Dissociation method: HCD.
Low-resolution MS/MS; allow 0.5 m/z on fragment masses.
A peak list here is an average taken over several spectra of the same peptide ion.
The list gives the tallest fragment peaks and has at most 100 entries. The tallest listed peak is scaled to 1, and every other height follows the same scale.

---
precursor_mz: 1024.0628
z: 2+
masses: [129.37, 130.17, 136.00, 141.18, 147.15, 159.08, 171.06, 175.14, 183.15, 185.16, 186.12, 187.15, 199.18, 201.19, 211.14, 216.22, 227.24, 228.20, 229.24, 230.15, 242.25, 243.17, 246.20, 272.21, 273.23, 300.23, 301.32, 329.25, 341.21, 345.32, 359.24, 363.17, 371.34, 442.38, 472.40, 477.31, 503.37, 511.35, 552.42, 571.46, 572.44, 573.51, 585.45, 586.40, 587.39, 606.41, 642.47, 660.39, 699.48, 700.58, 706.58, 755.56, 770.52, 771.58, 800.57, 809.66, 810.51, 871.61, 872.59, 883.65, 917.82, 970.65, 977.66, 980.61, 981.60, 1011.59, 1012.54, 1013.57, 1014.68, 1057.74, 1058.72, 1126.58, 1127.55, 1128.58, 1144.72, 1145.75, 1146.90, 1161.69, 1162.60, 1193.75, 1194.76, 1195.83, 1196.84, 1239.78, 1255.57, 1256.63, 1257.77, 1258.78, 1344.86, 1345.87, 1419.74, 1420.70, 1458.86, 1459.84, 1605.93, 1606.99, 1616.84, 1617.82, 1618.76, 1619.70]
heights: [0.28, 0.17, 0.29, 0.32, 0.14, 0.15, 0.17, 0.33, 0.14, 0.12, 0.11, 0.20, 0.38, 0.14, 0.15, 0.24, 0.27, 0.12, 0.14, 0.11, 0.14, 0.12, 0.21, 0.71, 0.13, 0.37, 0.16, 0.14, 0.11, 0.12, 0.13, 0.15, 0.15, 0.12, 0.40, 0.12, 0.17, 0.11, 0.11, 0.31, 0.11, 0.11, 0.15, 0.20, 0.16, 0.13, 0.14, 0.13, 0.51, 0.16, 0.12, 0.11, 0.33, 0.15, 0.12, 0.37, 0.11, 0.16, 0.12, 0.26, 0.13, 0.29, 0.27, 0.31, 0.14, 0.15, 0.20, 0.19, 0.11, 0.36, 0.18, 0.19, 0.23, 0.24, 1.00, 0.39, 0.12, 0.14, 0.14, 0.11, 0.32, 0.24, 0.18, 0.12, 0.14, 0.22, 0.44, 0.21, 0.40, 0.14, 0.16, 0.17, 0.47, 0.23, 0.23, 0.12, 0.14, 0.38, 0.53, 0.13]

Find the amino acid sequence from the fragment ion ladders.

The neutral mass of the precursor (m/z 1024.0628, 2+) is 2046.111 Da.

y ladder as read from the C-terminus, with water plus a proton (19.018) as the base:
y1 175.14: +156.12 = R
y2 272.21: +97.07 = P
y3 371.34: +99.13 = V
y4 472.40: +101.06 = T
y5 571.46: +99.06 = V
y6 642.47: +71.01 = A
y7 699.48: +57.01 = G
y8 770.52: +71.04 = A
y9 883.65: +113.13 = L/I
y10 970.65: +87.00 = S
y11 1057.74: +87.09 = S
y12 1144.72: +86.98 = S
y13 1257.77: +113.05 = L/I
y14 1344.86: +87.09 = S
y15 1458.86: +114.00 = N
y16 1605.93: +147.07 = F
End of the y ladder to MH+: 441.19 = an unresolved gap

Start at 1.007 (a proton) and follow the b series from the N-terminus:
b2 227.24: +226.23 = a gap (could be E + P, or L/I + L/I, in either order)
b4 442.38: +215.14 = a gap (could be K/Q + S, or N + T, in either order)

Reading, N- to C-terminus: [gap 226.23][gap 215.14]FNSLSSSLAGAVTVPR (unresolved stretches are given as masses). L = Leu or Ile.

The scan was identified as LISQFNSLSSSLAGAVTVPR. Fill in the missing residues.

- LI: calculated 226.168, observed 226.23
- SQ: calculated 215.091, observed 215.14
Calculated mass 2046.111 Da; observed 2046.111 Da.

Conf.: very high, 99%
Fragment annotation: y1+ 175.14 | a2+ 199.18 | b2+ 227.24 | y2+ 272.21 | y3+ 371.34 | b4+ 442.38 | y4+ 472.40 | y5+ 571.46 | y6+ 642.47 | y7+ 699.48 | y7+ iso1 700.58 | y8+ 770.52 | y8+ iso1 771.58 | y9+ 883.65 | y10+ 970.65 | y11+ 1057.74 | y11+ iso1 1058.72 | y12+ 1144.72 | y12+ iso1 1145.75 | y13-H2O+ 1239.78 | y13+ 1257.77 | y13+ iso1 1258.78 | y14+ 1344.86 | y14+ iso1 1345.87 | y15+ 1458.86 | y16+ 1605.93 | y16+ iso1 1606.99